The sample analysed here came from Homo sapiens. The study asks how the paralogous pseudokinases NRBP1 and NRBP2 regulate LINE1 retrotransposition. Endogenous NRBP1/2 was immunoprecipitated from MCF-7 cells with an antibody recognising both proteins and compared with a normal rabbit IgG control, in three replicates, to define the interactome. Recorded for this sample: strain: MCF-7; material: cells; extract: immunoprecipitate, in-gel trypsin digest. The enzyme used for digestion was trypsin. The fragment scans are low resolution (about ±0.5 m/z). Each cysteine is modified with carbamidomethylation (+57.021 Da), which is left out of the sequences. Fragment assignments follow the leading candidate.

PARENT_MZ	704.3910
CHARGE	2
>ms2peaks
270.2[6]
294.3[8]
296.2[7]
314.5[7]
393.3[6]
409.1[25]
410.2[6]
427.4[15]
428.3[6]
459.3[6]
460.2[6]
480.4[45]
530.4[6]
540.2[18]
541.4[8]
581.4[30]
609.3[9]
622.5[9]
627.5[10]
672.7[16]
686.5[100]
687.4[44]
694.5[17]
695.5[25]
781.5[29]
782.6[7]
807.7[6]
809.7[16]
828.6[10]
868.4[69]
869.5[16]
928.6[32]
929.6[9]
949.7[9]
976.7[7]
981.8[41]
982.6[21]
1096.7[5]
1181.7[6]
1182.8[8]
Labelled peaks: 294.3 = y2; 393.3 = y3; 480.4 = y4; 581.4 = y5; 694.5 = y6; 781.5 = y7; 868.4 = y8; 981.8 = y9; 1181.7 = y11; 427.4 = b4; 540.2 = b5; 627.5 = b6; 928.6 = b9; 296.2 = b3-H2O; 609.3 = b6-H2O; 809.7 = b8-H2O; 1096.7 = b11-H2O; 695.5 = precursor-H2O^2; 428.3 = b4 13C; 782.6 = y7 13C; 869.5 = y8 13C; 929.6 = b9 13C; 982.6 = y9 13C
Best match: (+26)-ISSILSSLTSVM(ox)K
Probability: 85%
Explained intensity: 61%
Backbone bonds with an ion: 9 of 12
From protein: Regulation of nuclear pre-mRNA domain-containing protein 2 (RPRD2, Q5VT52)
Protein's organism: Homo sapiens
Measured neutral mass: 1406.767 Da
Residues the ladder does not order: I1-S2, S3-I4, M12-K13